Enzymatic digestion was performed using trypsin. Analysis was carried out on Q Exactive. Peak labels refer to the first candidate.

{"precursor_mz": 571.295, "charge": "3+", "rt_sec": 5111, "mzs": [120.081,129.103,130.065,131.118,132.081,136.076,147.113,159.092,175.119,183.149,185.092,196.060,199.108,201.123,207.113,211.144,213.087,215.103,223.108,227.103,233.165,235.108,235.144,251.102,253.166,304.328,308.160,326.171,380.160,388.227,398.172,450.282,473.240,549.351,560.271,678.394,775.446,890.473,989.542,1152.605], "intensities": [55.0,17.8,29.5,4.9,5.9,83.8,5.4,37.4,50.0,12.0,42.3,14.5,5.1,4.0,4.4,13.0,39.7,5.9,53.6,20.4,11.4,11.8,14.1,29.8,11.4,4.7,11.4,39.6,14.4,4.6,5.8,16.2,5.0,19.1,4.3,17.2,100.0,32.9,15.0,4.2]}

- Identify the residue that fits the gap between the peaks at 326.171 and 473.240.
  Subtraction gives 147.069, which matches the residue mass of phenylalanine (F) (147.068).

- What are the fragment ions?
  175.119: y1 +R
450.282: y3 +FK
549.351: y4 +V
678.394: y5 +E
775.446: y6 +P
388.227: y6^2+
890.473: y7 +D
989.542: y8 +V
1152.605: y9 +Y
213.087: b2 +DP
326.171: b3 +L
473.240: b4 +F
560.271: b5 +S
308.160: b3-H2O
185.092: a2
183.149: internal PL-CO
199.108: internal PE-CO
207.113: internal FS-CO
211.144: internal PL
215.103: internal VD
223.108: internal SY-CO
227.103: internal PE
235.108: internal FS
251.102: internal SY
380.160: internal FSY-H2O
398.172: internal FSY
120.081: F immonium
136.076: Y immonium

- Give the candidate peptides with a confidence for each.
  1. DPLFSYVDPEVFKR, probability 0.99

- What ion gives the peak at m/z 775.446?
  That peak, m/z 775.446, is y6: the last 6 residues (PEVFKR), charge 1+.

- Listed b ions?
  b2, b3, b4 and b5.